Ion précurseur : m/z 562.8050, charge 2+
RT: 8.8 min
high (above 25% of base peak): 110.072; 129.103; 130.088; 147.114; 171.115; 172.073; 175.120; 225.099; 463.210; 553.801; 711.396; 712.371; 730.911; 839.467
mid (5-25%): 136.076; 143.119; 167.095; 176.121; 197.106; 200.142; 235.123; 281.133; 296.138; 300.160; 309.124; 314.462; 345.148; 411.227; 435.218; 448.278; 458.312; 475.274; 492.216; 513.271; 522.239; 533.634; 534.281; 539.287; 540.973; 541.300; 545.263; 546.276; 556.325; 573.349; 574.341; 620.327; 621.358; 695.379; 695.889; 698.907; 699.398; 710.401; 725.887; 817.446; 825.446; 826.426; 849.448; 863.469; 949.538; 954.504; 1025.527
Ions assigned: 147.114 -> y1 +K, 712.371 -> y6, 825.446 -> y7 +I, 954.504 -> y8 +E, 1025.527 -> y9 +A, 513.271 -> y9^2, 171.115 -> b2 +VA, 300.160 -> b3 +E, 849.448 -> b8, 129.103 -> y1-H2O, 130.088 -> y1-NH3, 143.119 -> a2, 553.801 -> parent-H2O^2, 110.072 -> immonium H
Matches:
1) VAEIHEGIEK, 0.99
Modified residues: none
Elemental formula: C49H81N13O17
Theoretical neutral mass: 1123.5873 Da
Species: Acididesulfobacillus acetoxydans
Residues whose order the peaks leave open: H5-I8

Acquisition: The biological material was derived from Acididesulfobacillus acetoxydans. Sample details: strain: DSM 29876; material: cells; medium: anoxic basal medium with glycerol and yeast extract; time: mid-exponential phase; treatment: nitrate as electron acceptor (20 mM nitrate). The enzyme used for digestion was trypsin. The fragmentation method was HCD, and the measurements were made on Orbitrap Exploris 480.